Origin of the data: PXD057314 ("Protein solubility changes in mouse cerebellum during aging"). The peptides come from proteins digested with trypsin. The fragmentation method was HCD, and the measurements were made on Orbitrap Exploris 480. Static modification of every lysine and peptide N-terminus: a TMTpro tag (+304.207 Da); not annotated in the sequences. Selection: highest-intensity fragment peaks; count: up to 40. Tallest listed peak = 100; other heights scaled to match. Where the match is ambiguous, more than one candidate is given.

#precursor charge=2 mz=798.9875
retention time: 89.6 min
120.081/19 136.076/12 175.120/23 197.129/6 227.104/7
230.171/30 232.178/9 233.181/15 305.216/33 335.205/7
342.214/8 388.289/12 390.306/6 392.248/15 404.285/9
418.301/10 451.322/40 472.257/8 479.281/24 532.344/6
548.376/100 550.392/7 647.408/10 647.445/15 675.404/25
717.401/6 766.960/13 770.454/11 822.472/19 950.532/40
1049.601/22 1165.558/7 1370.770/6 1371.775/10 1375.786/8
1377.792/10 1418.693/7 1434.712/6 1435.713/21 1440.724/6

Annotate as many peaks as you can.
451.322	y1 +K
548.376	y2 +P
647.445	y3 +V
392.248	b1 +S
479.281	b2 +S
675.404	b4 +PV
822.472	b5 +F
950.532	b6 +Q
1049.601	b7 +V
647.408	a4
197.129	internal PV
472.257	internal PVFQ
120.081	F immonium
305.216	cleaved tag

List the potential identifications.
SSPVFQVPK
Assignment confidence: 99%

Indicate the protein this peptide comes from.
Predicted gene, 56451 (Gm56451, A0A338P6I9), residues 32 to 40.

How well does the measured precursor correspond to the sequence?
+4.5 ppm, based on a calculated m/z of 798.9839.